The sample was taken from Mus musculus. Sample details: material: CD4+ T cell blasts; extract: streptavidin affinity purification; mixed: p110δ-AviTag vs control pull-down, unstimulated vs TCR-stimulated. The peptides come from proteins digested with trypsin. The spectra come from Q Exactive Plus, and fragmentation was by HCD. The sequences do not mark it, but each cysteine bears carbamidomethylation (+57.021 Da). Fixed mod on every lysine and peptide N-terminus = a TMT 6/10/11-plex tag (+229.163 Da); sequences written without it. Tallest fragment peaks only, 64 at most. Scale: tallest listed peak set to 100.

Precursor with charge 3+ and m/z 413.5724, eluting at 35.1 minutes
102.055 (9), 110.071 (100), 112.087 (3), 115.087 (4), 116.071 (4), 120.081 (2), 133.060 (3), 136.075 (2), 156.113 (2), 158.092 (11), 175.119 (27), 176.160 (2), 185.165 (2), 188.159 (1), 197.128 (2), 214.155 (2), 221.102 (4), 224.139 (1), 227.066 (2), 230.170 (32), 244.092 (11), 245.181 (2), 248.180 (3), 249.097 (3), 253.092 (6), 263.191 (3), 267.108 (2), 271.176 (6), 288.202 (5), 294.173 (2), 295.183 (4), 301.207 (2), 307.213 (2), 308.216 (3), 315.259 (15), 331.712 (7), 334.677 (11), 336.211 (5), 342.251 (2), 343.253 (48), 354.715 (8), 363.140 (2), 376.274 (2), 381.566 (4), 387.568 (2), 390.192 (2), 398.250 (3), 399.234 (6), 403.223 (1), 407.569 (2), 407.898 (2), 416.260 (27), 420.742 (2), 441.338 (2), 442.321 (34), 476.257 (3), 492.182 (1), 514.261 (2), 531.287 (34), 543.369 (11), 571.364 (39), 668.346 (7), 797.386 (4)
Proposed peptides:
#1 LVEHDQLR [near certain, 99%]
Modified residues: only the fixed ones | Formula: C51[13C]4H92N15[15N]O16 | Calculated monoisotopic mass: 1237.6982 Da | Share of listed intensity explained: 85% | Organism: Mus musculus
Ion assignments: 175.119: y1 +R | 288.202: y2 +L | 416.260: y3 +Q | 531.287: y4 +D | 668.346: y5 +H | 334.677: y5^2+ | 797.386: y6 +E | 343.253: b1 +L | 442.321: b2 +V | 571.364: b3 +E | 354.715: b4^2+ +H | 476.257: b6^2+ +DQ | 158.092: y1-NH3 | 271.176: y2-NH3 | 398.250: y3-H2O | 399.234: y3-NH3 | 514.261: y4-NH3 | 390.192: y6-H2O^2+ | 403.223: b5-H2O^2+ | 315.259: a1 | 543.369: a3 | 407.569: prec-H2O^3+ | 407.898: prec-NH3^3+ | 244.092: internal DQ | 249.097: internal EH-H2O | 253.092: internal HD | 267.108: internal EH | 102.055: immonium E | 110.071: immonium H | 112.087: immonium R-NH3 | 230.170: intact tag